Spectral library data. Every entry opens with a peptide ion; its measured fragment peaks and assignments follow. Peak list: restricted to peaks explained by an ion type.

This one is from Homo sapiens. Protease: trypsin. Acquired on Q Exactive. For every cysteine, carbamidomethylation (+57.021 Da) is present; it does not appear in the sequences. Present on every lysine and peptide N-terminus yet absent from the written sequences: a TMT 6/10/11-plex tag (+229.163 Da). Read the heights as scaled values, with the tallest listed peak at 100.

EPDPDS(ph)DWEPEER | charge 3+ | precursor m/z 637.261
112.086 3 imm R-17
158.091 6 y1-17
159.091 62 imm W
175.118 30 y1
199.107 9 internal EP-28
209.090 4 internal EP-18
213.086 11 internal PD
227.101 11 internal EP
230.169 22 whole tag
259.091 4 internal EE
265.630 6 y4^2+
304.160 37 y2
331.216 14 a1
356.144 4 internal EPE
359.210 41 b1
415.191 4 y3-18
433.203 6 y3
456.264 4 b2
513.228 11 y4-17
530.254 72 y4
553.280 5 b3-18
571.289 100 b3
641.286 8 y5-18
659.296 16 y5
783.369 4 b5
845.369 7 y6
967.412 14 b7-98
1144.446 3 y9-98
Confidence in the match: high

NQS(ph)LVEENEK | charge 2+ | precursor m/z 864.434
230.169 100 whole tag
316.217 11 a1
344.212 27 b1
376.274 29 y1
444.275 12 a2
472.269 17 b2
487.305 5 y2-18
505.315 10 y2
541.292 24 b3-98
619.359 13 y3
654.374 18 b4-98
730.388 4 y4-18
748.402 13 y4
753.443 8 b5-98
815.443 47 prec-98^2+
877.442 16 y5
882.484 6 b6-98
976.509 11 y6
1011.525 4 b7-98
1089.592 7 y7
1158.615 6 y8-98
1254.612 6 b9-98
Confidence in the match: high